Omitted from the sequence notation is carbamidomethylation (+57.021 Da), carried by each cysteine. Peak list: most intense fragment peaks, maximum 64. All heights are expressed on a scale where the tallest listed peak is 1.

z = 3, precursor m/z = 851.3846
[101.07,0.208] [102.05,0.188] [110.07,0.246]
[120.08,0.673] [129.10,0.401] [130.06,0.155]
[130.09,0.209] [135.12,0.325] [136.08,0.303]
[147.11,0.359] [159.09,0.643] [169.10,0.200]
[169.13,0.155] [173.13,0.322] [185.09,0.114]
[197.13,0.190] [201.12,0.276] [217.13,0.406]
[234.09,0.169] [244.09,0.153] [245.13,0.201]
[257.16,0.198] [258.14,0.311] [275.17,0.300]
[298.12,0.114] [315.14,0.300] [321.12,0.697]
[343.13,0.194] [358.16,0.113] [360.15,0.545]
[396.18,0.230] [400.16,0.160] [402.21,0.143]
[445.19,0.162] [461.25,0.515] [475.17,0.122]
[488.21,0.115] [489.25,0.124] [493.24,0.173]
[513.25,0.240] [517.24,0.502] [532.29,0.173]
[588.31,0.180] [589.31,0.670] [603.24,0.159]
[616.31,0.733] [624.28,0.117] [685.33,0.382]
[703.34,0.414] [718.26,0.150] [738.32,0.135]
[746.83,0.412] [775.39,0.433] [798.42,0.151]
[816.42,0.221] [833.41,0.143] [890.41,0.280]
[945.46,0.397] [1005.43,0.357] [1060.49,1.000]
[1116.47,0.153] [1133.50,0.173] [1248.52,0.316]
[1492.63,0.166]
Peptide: [+42.0106]-DYPVVSIEDPFDQDDWGAWQK [high]
Chemical formula: C117H158N26O39; Monoisotopic mass: 2551.1179 Da; Error: +5.5 ppm; Cleavages seen: 13 of 20; Protein match: Alpha-enolase (ENO1, P06733); Protein positions: 286-306; Organism: Homo sapiens; Residues whose order the peaks leave open: D1-S6, I7-E8, P10-F11
Annotation: 101.07: immonium Q; 102.05: immonium E; 120.08: immonium F; 129.10: y1-H2O; 130.09: y1-NH3; 136.08: immonium Y; 147.11: y1; 159.09: immonium W; 169.13: internal PV-CO; 173.13: internal SI-CO; 197.13: internal PV; 201.12: internal SI; 217.13: internal PF-CO; 244.09: internal DQ; 245.13: internal PF; 257.16: y2-H2O; 258.14: y2-NH3; 275.17: y2; 315.14: internal WQ; 358.16: internal IED; 360.15: internal DPF; 445.19: internal SIED; 461.25: y3; 488.21: internal PFDQ; 532.29: y4; 589.31: y5; 603.24: internal PFDQD; 685.33: b6-H2O; 703.34: b6; 718.26: internal PFDQDD; 738.32: y12-NH3^2; 746.83: y12^2; 775.39: y6; 890.41: y7; 945.46: b8; 1005.43: y8; 1060.49: b9; 1116.47: y9-NH3; 1133.50: y9; 1248.52: y10; 1492.63: y12

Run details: Sampled organism(s): Homo sapiens. The sample was digested using trypsin. Precursors were fragmented using HCD.